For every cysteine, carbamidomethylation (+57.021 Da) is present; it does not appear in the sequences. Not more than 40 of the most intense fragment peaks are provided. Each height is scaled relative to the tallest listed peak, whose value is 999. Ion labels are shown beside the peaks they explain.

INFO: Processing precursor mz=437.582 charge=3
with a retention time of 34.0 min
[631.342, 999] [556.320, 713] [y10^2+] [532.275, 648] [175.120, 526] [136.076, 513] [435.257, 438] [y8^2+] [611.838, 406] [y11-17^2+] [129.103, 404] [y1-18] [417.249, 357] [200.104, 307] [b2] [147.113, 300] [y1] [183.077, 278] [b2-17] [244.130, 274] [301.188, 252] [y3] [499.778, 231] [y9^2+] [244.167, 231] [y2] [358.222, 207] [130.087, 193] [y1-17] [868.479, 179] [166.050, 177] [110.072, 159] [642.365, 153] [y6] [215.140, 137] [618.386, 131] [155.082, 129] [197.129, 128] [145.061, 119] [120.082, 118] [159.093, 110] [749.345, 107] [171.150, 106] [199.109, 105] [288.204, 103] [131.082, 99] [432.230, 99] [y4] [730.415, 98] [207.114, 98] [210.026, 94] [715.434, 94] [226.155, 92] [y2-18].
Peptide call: AQLEARPIMGPK (confident, 99%)
Modifications: none
Molecular formula: C57H99N17O16S
Explained intensity: 41%
Cleavages seen: 8 of 11
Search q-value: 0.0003
Stretches of unproven order: A1-Q2, A5-R6, P7-I8
Probable co-eluting peptide: SGVVDLER, 2+, precursor 437.74. Ions: b2 at 145.061, y1 at 175.120, b3 at 244.130, y3 at 417.249, y4 at 532.275, y5 at 631.342, y6 at 730.415

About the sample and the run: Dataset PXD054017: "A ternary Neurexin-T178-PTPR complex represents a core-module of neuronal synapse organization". Species in the dataset: Mus musculus and Rattus norvegicus. Cleavage enzyme: trypsin. Method used for fragmentation: HCD.